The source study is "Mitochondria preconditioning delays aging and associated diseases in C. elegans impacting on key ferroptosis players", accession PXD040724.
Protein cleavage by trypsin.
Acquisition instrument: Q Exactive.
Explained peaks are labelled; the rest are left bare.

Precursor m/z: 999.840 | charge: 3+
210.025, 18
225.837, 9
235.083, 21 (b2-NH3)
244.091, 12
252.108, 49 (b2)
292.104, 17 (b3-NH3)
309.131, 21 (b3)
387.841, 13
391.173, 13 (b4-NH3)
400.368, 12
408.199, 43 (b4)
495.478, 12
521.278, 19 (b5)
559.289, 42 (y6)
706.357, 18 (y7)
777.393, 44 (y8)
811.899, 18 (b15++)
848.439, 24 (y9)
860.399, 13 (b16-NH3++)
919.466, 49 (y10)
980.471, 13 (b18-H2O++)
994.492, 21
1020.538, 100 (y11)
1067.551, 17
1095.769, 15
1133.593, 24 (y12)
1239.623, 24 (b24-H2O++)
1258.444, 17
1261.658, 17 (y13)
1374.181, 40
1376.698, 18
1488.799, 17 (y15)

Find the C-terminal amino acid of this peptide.
R, that is, arginine.

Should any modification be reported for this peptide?
No, none to report.

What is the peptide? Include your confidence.
1. NHGVIMADANKEQTLNQLTAAAFGAAGQR - secure, 99%

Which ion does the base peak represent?
m/z 1020.538 is assigned as y11, that is, the last 11 residues (TAAAFGAAGQR), charge 1+.

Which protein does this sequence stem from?
Probable methylmalonate-semialdehyde/malonate-semialdehyde dehydrogenase [acylating], mitochondrial (alh-8, P52713), residues 278 to 306.

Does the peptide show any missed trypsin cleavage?
Missed sites: 1, after K11.